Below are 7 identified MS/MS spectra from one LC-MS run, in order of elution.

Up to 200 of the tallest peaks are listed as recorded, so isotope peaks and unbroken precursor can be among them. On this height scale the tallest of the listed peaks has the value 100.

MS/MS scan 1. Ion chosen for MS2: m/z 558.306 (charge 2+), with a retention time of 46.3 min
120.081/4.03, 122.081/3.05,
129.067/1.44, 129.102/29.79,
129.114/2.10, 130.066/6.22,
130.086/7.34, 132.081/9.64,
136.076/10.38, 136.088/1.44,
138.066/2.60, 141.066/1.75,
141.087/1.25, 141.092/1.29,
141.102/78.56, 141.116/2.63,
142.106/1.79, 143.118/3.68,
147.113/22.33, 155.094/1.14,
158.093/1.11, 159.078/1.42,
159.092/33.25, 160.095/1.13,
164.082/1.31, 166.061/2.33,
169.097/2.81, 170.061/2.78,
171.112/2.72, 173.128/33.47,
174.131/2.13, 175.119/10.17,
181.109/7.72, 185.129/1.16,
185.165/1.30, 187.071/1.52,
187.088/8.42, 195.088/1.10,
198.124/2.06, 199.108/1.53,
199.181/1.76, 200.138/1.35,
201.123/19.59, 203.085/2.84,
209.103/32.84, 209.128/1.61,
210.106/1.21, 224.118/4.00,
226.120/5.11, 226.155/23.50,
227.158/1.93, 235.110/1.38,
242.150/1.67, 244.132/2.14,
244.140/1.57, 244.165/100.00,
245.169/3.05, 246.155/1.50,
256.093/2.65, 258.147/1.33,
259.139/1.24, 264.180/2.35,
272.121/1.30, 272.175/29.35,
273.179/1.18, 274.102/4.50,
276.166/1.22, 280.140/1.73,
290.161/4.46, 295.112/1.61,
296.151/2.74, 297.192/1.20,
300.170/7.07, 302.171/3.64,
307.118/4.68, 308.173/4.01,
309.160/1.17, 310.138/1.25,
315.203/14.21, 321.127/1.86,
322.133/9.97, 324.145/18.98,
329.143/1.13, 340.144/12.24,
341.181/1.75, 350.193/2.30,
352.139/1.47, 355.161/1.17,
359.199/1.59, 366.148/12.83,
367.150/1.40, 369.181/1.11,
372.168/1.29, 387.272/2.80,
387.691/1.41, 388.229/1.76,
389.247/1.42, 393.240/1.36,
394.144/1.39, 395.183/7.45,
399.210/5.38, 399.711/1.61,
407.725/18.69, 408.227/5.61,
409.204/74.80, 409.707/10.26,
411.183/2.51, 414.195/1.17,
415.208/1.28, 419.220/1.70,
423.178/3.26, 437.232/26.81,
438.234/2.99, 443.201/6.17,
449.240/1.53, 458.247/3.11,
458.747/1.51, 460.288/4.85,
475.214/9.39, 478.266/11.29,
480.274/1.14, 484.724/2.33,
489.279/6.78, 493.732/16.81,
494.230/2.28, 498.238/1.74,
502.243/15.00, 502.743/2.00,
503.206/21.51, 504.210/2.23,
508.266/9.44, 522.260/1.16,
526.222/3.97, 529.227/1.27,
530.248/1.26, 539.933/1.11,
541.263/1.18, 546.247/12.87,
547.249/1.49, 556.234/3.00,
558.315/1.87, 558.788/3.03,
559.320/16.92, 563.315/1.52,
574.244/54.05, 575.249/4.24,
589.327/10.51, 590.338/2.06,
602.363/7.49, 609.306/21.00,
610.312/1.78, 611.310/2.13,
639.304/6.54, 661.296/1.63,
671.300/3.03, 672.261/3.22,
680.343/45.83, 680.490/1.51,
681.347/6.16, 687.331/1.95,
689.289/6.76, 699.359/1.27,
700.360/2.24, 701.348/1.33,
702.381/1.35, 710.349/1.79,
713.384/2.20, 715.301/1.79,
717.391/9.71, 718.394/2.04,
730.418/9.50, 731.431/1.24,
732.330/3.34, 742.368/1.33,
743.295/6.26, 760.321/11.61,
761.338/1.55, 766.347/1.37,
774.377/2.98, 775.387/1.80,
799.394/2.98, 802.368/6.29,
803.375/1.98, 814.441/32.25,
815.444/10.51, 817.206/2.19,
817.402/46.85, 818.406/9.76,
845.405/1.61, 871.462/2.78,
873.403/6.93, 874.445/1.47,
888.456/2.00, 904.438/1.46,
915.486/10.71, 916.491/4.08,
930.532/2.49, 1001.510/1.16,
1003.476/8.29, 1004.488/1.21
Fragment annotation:
imm R 129.114
y1-NH3 158.093
a2 173.128
a2 iso1 174.131
y1 175.119
b2 201.123
y2-NH3 259.139
y2 276.166
b3 302.171
y6-H2O++ 350.193
y6++ 359.199
y3 389.247
y7-NH3++ 399.210
y7-NH3++ iso1 399.711
y7++ 407.725
y7++ iso1 408.227
y8-H2O++ 449.240
y8++ 458.247
y8++ iso1 458.747
y4 460.288
y5 589.327
b6-NH3 639.304
y6-NH3 700.360
y6 717.391
y6 iso1 718.394
y7 814.441
y7 iso1 815.444
y8 915.486
y8 iso1 916.491
Plausible peptides:
  SITPQEALTR, 0.90
Molecular formula: C47H82N14O17 | Order not shown by the fragments: S1-I2

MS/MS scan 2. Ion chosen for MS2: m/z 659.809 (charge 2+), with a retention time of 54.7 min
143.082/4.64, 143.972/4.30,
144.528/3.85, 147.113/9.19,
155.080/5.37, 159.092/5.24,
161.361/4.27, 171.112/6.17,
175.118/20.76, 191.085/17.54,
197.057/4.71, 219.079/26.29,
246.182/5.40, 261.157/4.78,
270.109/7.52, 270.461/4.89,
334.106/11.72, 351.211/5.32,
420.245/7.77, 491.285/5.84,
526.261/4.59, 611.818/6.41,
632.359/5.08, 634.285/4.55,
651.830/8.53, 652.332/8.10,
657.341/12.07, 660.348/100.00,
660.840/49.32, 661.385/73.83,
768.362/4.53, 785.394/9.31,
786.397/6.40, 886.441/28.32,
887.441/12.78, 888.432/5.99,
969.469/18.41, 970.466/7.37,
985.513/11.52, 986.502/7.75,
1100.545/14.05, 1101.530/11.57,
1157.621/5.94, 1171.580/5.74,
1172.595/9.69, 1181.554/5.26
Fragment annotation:
b2-CH4SO 155.080
y1 175.118
a2 191.085
b2 219.079
b3-CH4SO 270.109
b3 334.106
y5 657.341
y6-NH3 768.362
y6 785.394
y6 iso1 786.397
y7 886.441
y7 iso1 887.441
y8 985.513
y9 1100.545
y10 1171.580
Plausible peptides:
  M(ox)ADVTQTYFAR, 0.99
Molecular formula: C57H87N15O19S | Order not shown by the fragments: T7-A10

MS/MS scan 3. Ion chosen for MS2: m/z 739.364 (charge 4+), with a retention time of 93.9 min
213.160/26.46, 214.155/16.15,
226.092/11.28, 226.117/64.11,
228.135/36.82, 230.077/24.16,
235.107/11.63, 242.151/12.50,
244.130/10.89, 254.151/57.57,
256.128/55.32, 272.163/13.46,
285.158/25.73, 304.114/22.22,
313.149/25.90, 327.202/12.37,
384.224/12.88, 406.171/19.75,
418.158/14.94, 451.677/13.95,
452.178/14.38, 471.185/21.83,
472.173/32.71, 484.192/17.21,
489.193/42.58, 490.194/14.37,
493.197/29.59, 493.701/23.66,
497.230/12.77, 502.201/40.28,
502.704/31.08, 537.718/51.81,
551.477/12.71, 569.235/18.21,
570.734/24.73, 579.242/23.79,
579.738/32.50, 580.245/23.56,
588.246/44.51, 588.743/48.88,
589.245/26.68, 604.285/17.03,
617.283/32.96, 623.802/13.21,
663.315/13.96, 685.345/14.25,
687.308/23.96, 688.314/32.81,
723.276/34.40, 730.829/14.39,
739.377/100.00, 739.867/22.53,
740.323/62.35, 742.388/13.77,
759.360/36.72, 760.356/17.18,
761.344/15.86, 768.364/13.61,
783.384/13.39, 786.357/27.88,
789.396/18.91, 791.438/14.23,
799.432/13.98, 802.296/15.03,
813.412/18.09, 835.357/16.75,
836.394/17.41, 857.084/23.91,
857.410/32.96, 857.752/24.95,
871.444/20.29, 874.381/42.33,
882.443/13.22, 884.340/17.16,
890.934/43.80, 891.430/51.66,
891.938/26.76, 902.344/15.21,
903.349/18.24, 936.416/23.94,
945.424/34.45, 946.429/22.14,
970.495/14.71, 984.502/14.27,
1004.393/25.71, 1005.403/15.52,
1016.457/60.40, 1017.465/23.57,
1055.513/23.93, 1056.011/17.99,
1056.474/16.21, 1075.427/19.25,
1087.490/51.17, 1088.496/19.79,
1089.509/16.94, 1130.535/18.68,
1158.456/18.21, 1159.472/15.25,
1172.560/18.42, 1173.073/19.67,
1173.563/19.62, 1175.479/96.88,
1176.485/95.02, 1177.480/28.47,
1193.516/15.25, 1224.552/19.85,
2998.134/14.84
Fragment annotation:
int. PGA 226.117
b3-H2O 254.151
b3 272.163
int. PQS 313.149
y6 617.283
y7 688.314
y8 759.360
y27+++ 857.084
y9 874.381
y19++ 890.934
y19++ iso1 891.430
y19++ iso2 891.938
y10 945.424
y10 iso1 946.429
y11 1016.457
y11 iso1 1017.465
y23++ 1055.513
y23++ iso1 1056.011
y12 1087.490
y12 iso1 1088.496
y25++ 1172.560
y13 1224.552
Plausible peptides:
  ASLNPQSFGSGKPGAAIFHAAADAAGC(cam)APGR, 0.90
Molecular formula: C127H196N40O40S | Order not shown by the fragments: A1-L3, P5-Q6, S7-F8, G9-K12, P13-F18, G26-R31

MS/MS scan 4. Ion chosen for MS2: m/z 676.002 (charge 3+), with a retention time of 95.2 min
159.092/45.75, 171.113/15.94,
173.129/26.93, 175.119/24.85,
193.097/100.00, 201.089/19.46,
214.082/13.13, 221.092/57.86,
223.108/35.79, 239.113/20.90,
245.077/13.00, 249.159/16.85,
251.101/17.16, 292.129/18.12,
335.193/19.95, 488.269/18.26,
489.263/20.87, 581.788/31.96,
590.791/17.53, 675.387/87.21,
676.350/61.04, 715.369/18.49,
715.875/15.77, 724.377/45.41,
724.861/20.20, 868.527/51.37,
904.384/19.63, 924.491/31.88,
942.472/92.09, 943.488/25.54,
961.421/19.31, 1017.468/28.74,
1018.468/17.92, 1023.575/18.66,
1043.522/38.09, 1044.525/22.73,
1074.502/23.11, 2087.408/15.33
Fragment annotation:
imm W 159.092
int. GI 171.113
y1 175.119
a2 193.097
b2 221.092
int. HT 239.113
b3 292.129
y4 489.263
y10-H2O++ 581.788
y10++ 590.791
y13-H2O++ 715.369
y13-H2O++ iso1 715.875
y13++ 724.377
y8 942.472
y9 1043.522
y9 iso1 1044.525
Plausible peptides:
  GYAWTPGIHTPEQVAGWR, 0.90
Molecular formula: C94H132N26O25 | Order not shown by the fragments: G1-Y2, W4-T5, P6-I8, P11-V14, A15-W17

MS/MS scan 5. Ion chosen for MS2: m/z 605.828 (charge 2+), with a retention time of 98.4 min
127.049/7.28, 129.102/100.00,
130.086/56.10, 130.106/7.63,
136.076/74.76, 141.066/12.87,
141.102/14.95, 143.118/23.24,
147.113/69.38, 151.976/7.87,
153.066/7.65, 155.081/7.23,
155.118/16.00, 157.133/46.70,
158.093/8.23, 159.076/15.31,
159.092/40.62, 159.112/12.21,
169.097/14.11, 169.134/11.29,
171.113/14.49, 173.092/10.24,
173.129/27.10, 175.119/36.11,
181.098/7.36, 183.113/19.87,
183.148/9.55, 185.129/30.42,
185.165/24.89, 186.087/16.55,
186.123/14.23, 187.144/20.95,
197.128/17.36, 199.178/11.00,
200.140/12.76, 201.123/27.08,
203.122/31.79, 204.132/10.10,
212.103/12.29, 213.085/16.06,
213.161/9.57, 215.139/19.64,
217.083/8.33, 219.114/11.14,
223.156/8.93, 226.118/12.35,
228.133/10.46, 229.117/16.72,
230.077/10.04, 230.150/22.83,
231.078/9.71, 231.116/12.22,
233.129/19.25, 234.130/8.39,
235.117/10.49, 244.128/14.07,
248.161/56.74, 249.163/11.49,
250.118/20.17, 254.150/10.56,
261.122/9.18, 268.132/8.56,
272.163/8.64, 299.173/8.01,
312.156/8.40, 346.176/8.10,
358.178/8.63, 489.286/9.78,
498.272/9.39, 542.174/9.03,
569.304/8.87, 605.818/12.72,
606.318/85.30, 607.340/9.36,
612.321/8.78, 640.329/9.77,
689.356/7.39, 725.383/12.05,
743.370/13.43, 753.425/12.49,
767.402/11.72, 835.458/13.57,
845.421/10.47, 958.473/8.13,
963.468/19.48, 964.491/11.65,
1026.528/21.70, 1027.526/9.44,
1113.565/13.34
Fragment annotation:
y1-H2O 129.102
y1-NH3 130.086
y1-H2O iso1 130.106
y1 147.113
a2 157.133
b2 185.129
b3-H2O 254.150
b3 272.163
y4 498.272
y5 569.304
y7 753.425
y10 1026.528
y10 iso1 1027.526
Plausible peptides:
  LASADIAAFGFK, 0.99
Molecular formula: C57H87N13O16 | Order not shown by the fragments: L1-A2, A4-D5, I6-A7, F9-F11

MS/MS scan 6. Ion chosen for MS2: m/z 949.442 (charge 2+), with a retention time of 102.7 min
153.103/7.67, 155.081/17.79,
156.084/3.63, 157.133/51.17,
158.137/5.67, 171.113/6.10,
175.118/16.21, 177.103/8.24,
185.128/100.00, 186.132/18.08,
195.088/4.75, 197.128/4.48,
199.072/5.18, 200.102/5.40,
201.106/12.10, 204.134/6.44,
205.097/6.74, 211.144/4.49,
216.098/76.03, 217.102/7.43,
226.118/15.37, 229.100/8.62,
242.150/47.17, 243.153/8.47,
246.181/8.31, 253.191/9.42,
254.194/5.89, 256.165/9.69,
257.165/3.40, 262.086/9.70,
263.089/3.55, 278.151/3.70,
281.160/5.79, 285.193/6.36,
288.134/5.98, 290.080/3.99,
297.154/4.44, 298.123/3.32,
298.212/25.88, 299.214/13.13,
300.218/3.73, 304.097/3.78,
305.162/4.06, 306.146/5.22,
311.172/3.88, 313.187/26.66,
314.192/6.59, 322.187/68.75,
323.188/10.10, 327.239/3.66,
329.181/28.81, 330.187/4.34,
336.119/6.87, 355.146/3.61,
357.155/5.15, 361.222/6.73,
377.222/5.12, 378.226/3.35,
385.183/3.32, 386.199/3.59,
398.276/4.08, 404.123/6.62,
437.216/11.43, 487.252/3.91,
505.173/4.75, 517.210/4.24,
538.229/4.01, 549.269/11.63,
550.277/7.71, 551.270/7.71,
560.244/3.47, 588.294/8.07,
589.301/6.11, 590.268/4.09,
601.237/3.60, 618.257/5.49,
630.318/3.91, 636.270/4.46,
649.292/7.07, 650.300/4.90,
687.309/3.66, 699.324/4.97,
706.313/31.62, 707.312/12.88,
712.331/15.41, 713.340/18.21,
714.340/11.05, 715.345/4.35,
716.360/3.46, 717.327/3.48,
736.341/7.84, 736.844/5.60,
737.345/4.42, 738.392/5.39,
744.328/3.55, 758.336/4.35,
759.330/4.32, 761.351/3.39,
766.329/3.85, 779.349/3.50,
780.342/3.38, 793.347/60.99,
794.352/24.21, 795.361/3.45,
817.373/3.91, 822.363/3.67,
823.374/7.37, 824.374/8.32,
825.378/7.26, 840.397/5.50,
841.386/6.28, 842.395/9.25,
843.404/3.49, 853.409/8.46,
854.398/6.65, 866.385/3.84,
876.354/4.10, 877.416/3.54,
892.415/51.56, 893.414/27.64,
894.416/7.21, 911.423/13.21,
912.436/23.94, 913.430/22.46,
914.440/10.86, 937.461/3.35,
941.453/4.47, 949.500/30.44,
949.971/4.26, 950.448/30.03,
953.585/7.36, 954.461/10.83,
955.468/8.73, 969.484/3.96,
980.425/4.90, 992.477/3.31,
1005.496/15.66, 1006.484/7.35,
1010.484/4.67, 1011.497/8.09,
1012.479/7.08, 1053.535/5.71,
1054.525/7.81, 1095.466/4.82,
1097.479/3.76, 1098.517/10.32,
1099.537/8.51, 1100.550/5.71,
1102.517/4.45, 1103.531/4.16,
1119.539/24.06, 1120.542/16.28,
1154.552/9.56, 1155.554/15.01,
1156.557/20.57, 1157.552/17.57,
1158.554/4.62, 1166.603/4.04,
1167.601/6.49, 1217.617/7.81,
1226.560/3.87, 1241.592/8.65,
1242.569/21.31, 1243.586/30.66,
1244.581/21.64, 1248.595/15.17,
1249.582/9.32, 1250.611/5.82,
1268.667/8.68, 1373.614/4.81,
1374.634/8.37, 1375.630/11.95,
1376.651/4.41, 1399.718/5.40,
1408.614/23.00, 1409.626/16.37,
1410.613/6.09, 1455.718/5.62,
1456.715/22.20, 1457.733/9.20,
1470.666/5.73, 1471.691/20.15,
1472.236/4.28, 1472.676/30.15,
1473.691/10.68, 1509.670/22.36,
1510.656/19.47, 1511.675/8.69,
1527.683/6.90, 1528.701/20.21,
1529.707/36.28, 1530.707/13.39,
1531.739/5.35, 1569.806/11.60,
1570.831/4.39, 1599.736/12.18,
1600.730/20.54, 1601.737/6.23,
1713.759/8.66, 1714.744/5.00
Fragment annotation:
a2 157.133
a2 iso1 158.137
y1 175.118
b2 185.128
b2 iso1 186.132
b3 242.150
b3 iso1 243.153
int. GFT-H2O 288.134
y2-NH3 305.162
int. GFT 306.146
y2 322.187
y2 iso1 323.188
int. C(cam)EN 404.123
y3 437.216
int. TC(cam)EN 505.173
int. C(cam)ENI 517.210
y10-H2O++ 551.270
y5 649.292
y5 iso1 650.300
y6 706.313
y6 iso1 707.312
b7 779.349
y7 793.347
y7 iso1 794.352
y7 iso2 795.361
b8-NH3 876.354
y8 892.415
y8 iso1 893.414
y8 iso2 894.416
y9 1005.496
y10-NH3 1102.517
y10 1119.539
y10 iso1 1120.542
y11 1248.595
b12 1249.582
y12 1408.614
y12 iso1 1409.626
y13 1509.670
y15 1713.759
Plausible peptides:
  ALGFTC(cam)ENIVSGPDDFR, 0.99
Molecular formula: C82H124N22O28S | Order not shown by the fragments: A1-L2, P13-D14

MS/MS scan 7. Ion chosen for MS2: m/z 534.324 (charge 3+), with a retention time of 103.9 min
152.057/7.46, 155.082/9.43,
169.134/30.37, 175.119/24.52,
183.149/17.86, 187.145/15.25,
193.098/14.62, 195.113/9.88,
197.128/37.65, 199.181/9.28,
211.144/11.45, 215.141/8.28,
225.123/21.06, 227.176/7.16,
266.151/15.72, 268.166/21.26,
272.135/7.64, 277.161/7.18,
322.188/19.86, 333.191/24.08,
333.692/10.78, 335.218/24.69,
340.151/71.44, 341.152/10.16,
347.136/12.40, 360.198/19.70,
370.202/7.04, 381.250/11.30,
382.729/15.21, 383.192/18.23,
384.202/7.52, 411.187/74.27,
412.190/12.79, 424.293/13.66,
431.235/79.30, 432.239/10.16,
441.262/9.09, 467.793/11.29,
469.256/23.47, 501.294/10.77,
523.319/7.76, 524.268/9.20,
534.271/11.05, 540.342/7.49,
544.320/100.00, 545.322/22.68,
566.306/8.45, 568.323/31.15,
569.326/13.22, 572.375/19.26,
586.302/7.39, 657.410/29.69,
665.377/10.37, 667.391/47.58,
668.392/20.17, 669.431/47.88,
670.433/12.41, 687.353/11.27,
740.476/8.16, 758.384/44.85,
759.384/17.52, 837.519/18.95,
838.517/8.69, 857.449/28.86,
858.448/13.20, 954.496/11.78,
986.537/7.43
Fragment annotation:
int. PPA 266.151
int. PGL 268.166
b3 322.188
y7++ 335.218
int. PGLL 381.250
b7++ 382.729
int. HFV 384.202
a4 441.262
y10++ 467.793
b4 469.256
b5 568.323
b5 iso1 569.326
y6 572.375
b6 667.391
b6 iso1 668.392
y7 669.431
y7 iso1 670.433
y8 740.476
y9 837.519
y9 iso1 838.517
Plausible peptides:
  LAHFVVPPAPGLLAAK, 0.99
Molecular formula: C78H125N19O17 | Order not shown by the fragments: L1-H3, G11-K16

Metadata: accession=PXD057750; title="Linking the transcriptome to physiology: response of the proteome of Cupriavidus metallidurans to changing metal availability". Derived from Cupriavidus metallidurans CH34. Cupriavidus metallidurans CH34 and its plasmid-free derivative AE104 were challenged with a toxic metal mix or starved of metals with EDTA and compared with untreated controls. Label-free bottom-up proteomics measured the proteome changes after 3 hours (1.5 cell duplications), in soluble and membrane fractions. Proteolytic enzyme: trypsin. Instrument: Orbitrap Exploris 480 (fragmentation by HCD).